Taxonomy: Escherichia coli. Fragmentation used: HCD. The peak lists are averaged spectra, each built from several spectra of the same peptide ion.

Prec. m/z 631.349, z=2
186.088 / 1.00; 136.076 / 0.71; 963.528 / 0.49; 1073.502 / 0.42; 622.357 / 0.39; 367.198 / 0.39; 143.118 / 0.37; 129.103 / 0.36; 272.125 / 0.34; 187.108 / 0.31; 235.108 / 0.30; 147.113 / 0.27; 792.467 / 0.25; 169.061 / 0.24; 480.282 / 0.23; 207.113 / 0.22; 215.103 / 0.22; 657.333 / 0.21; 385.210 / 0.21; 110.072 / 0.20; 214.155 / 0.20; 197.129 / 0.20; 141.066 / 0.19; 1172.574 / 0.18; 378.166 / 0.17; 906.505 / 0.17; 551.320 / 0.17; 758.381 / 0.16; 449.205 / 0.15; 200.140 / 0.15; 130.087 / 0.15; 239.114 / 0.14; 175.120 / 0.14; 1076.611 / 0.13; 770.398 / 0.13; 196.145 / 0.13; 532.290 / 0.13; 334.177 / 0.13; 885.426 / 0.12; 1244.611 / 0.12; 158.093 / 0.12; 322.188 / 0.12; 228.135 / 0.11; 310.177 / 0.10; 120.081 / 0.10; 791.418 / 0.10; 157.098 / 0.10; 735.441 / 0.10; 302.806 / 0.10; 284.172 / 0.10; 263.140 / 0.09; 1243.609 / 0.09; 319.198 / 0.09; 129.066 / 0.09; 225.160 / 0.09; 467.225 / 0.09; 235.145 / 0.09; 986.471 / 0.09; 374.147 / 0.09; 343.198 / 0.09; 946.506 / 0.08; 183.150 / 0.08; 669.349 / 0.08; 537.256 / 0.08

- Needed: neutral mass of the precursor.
  Computed: 1260.683 Da. Method: (m/z − 1.00728) × 2.

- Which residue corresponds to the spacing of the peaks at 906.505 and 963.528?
  With a residue mass of 57.021, glycine (G) matches the gap of 57.023.

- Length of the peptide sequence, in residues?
  13 residues long.

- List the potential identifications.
  - ANLGNGIAAIGYK - almost certain, 99%

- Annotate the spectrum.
  y1-H2O at 129.103, y1-NH3 at 130.087, imm. Y at 136.076, y1 at 147.113, a2 at 158.093, b2-NH3 at 169.061, b2 at 186.088, int(NL-CO) at 200.140, int(NL) at 228.135, y2 at 310.177, int(IGY) at 334.177, y3 at 367.198, y4 at 480.282, y5 at 551.320, y6 at 622.357, y7 at 735.441, y8 at 792.467, y9 at 906.505, y10-NH3 at 946.506, y10 at 963.528, y11 at 1076.611